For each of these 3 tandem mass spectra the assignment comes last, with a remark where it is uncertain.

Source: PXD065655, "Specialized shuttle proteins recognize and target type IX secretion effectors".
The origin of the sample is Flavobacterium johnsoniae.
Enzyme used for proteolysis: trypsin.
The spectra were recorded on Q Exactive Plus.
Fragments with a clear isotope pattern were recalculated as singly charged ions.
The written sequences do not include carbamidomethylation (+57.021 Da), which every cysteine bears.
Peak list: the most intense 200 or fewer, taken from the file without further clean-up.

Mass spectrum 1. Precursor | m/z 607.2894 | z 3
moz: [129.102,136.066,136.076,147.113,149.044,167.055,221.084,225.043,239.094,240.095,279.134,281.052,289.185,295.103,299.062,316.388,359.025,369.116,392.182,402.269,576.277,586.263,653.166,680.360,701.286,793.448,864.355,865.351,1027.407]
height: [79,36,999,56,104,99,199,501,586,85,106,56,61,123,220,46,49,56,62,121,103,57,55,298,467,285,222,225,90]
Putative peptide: (ac)-HSFTADYYLYDIAAK
Chance of being right: 0.75
Peaks accounted for: y_1-H2O at 129.10, Imm-Y at 136.08, y_1 at 147.11, y_3 at 289.19, int LYD at 392.18, y_4 at 402.27, b_5 at 586.26, y_6 at 680.36, b_6 at 701.29, y_7 at 793.45, b_7 at 864.36, b_7 isotope at 865.35, b_8 at 1027.41

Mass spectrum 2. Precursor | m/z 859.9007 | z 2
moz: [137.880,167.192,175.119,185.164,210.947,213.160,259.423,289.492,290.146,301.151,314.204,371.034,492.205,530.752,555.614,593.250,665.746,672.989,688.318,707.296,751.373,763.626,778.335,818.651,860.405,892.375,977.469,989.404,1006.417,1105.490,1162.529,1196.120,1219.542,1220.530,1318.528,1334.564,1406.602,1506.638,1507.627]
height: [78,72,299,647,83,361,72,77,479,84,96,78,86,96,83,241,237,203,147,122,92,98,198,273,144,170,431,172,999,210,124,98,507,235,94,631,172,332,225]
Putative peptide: IVTAN(deam)GGVNNANTSDDR
Chance of being right: 0.25
Peaks accounted for: y_1 at 175.12, a_2 at 185.16, b_2 at 213.16, y_2 at 290.15, b_3 at 314.20, y_4 at 492.21, y_5 at 593.25, y_6 at 707.30, y_7 at 778.34, y_8 at 892.38, y_9-NH3 at 989.40, y_9 at 1006.42, y_10 at 1105.49, y_12 at 1219.54, y_13 at 1334.56, y_15 at 1506.64

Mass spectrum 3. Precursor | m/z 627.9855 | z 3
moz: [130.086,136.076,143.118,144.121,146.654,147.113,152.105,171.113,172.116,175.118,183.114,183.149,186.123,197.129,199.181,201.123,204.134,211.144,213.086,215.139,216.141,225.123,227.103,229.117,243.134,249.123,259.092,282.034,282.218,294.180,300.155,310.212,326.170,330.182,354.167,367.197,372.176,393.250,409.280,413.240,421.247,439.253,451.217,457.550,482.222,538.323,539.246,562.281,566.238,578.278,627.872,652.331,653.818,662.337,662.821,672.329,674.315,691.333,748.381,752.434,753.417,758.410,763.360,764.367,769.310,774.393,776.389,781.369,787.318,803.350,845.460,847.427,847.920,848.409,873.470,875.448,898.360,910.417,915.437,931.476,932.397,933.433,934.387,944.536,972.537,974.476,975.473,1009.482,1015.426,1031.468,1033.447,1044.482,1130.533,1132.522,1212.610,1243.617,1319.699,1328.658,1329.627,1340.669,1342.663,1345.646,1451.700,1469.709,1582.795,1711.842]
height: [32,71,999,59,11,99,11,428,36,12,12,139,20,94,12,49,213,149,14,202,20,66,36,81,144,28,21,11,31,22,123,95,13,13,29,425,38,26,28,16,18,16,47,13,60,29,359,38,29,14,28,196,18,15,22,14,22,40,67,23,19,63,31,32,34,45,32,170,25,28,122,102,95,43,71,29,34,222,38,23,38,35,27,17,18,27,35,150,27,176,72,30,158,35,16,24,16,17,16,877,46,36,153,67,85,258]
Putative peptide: unassigned